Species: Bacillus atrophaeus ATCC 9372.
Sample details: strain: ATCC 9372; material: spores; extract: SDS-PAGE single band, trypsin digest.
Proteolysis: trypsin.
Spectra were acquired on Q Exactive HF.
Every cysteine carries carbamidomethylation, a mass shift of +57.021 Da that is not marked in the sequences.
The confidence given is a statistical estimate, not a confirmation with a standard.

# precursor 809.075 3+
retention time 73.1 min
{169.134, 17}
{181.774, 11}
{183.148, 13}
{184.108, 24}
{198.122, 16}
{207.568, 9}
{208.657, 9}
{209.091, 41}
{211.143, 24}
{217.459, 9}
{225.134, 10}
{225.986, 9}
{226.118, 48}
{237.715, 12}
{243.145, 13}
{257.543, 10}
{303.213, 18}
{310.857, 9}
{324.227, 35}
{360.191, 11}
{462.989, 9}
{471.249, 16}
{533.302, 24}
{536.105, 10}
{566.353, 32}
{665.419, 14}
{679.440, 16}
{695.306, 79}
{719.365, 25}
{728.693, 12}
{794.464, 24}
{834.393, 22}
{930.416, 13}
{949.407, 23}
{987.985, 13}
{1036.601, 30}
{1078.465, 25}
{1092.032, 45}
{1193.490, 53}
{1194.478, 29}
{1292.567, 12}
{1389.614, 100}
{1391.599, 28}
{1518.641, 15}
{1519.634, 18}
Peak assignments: {"y2 +KR": 303.213, "y4 +TE": 533.302, "y6 +AD": 719.365, "y6++": 360.191, "y7 +D": 834.393, "y8 +D": 949.407, "y9 +E": 1078.465, "y10 +D": 1193.490, "y11 +V": 1292.567, "y12 +P": 1389.614, "y12++": 695.306, "y13 +E": 1518.641, "y16++ +LEV": 930.416, "y19++ +PIL": 1092.032, "b2 +NK": 243.145, "b6": 679.440, "b9 +EVE": 1036.601, "b2-H2O": 225.134, "b2-NH3": 226.118, "int. PI-CO": 183.148, "int. PI": 211.143, "int. PIL": 324.227, "int. PILLE": 566.353, "int. PILLEV": 665.419, "y13 M+1": 1519.634}
Likeliest peptide: NKPILLEVEPVDEDDADTEKR
Reliability: 99%
Calculated monoisotopic mass: 2424.2020 Da; Explained intensity: 69%; Backbone bonds with an ion: 13 of 20; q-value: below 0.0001; Neutral mass: 2424.203 Da